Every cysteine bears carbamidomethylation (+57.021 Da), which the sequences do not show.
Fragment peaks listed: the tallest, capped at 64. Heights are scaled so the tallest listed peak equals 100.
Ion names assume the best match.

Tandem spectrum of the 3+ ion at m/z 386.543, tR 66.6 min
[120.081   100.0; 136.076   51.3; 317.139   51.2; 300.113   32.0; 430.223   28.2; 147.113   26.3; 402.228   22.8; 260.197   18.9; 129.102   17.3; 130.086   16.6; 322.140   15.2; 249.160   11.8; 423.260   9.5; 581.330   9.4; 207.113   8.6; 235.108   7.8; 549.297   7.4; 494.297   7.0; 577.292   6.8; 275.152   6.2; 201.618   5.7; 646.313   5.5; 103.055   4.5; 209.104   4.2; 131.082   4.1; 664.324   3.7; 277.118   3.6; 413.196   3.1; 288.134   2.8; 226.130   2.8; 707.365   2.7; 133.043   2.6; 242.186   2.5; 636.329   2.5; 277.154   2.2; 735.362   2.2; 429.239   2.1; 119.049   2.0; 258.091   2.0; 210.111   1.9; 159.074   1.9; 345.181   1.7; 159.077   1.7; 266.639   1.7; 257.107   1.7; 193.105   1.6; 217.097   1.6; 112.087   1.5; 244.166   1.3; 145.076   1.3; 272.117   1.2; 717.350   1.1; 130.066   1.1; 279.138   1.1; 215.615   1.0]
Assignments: 147.113 = y1 +K; 260.197 = y2 +I; 423.260 = y3 +Y; 494.297 = y4 +A; 581.330 = y5 +S; 317.139 = b2 +CR; 159.074 = b2^2; 430.223 = b3 +I; 215.615 = b3^2; 577.292 = b4 +F; 664.324 = b5 +S; 735.362 = b6 +A; 129.102 = y1-H2O; 130.086 = y1-NH3; 242.186 = y2-H2O; 300.113 = b2-NH3; 413.196 = b3-NH3; 646.313 = b5-H2O; 717.350 = b6-H2O; 133.043 = a1; 402.228 = a3; 549.297 = a4; 636.329 = a5; 707.365 = a6; 131.082 = SA-CO internal; 159.077 = SA internal; 207.113 = FS-CO internal; 217.097 = FS-H2O internal; 235.108 = FS internal; 249.160 = YI-CO internal; 277.154 = YI internal; 322.140 = SAY internal; 112.087 = imm R-NH3; 120.081 = imm F; 136.076 = imm Y
Interpretation: CRIFSAYIK (prob. 0.99)
Theoretical neutral mass: 1156.6063 Da | Matched intensity: 91% | Bonds covered: 7 of 8 | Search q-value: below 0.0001

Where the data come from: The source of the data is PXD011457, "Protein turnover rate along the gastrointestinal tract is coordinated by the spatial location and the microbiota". Species of origin: Mus musculus. Sample details: fraction: SAX fraction pH 11. Peptides were generated by digestion with trypsin. Tandem mass spectra were obtained by HCD.